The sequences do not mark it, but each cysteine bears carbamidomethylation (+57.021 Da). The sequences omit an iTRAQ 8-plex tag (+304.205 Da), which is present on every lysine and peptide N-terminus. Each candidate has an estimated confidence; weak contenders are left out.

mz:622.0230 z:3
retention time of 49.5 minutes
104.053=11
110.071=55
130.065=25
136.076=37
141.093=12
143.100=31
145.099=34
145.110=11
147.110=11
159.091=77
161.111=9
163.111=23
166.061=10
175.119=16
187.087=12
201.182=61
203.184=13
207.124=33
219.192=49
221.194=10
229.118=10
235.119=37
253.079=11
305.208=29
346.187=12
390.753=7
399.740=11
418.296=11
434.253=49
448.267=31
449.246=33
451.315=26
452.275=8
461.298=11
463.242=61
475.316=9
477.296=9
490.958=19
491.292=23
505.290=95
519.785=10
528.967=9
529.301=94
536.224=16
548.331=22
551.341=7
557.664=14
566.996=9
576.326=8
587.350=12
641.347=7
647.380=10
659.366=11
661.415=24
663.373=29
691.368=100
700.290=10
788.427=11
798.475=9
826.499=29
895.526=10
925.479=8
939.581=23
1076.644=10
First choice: EAWPHIKDIF (0.99)
Molecular formula: C75[13C]14H134N20[15N]2O21 | Bonds covered: 6 of 9 | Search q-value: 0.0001 | Taxon: Penaeus vannamei | Neutral mass: 1863.047 Da
Peak assignments:
691.37  b3
505.29  b2
159.09  immonium W
463.24  b5²⁺
110.07  immonium H
434.25  b1
663.37  a3
826.50  y4
661.42  internal IKD
939.58  y5
587.35  y7²⁺
788.43  b4
1076.64  y6
895.53  internal PHIKD
519.79  b6²⁺
477.30  a2
798.48  internal HIKD
925.48  b5

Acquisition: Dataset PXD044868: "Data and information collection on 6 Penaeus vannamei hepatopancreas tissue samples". The sample analysed here came from Penaeus vannamei. Recorded for this sample: material: hepatopancreas; treatment: white spot syndrome virus infection; time: 12 h post infection. Digestion of the proteins employed trypsin. MS instrument: Q Exactive HF.